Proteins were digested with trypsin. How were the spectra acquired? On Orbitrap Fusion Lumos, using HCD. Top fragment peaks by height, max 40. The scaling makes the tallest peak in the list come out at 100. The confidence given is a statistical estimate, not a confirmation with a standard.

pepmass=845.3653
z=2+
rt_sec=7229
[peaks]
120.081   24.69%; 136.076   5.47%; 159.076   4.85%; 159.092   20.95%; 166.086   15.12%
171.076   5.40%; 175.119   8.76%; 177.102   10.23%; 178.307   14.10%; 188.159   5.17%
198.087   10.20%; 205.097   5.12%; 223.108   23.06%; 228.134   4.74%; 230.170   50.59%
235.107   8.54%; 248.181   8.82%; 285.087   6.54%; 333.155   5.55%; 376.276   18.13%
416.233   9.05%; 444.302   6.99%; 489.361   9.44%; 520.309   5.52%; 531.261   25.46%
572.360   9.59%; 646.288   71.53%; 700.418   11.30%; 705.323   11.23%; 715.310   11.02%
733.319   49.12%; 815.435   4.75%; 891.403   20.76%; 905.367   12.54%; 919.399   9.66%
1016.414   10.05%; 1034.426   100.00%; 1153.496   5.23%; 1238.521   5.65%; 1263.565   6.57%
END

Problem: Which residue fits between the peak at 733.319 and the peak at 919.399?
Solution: Delta = 186.080; match: tryptophan (W) (residue mass 186.079).

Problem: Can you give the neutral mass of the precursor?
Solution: Neutral mass: 1688.716 Da; formula: (m/z − 1.00728) × 2.

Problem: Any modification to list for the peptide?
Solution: Yes, this peptide has a TMT 6/10/11-plex tag on the N-terminus.

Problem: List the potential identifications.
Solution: [TMT6plex]-GEDDSWDFGTGAGF
Conf.: 99%

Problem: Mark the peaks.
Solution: {"120.08": "immonium F", "159.08": "int. GT", "159.09": "immonium W", "166.09": "y1", "205.10": "y2-18", "223.11": "y2", "230.17": "intact tag", "333.16": "y4-18", "416.23": "b2", "531.26": "b3", "646.29": "b4", "705.32": "a5", "715.31": "b5-18", "733.32": "b5", "891.40": "a6", "919.40": "b6", "1016.41": "b7-18", "1034.43": "b7", "1238.52": "b9"}

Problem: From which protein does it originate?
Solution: S-formylglutathione hydrolase (Esd, Q9R0P3), residues 92 to 105.

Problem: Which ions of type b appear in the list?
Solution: b2, b3, b4, b5, b6, b7 and b9.

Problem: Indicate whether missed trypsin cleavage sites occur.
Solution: None were missed.

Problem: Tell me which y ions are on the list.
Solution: y1 and y2.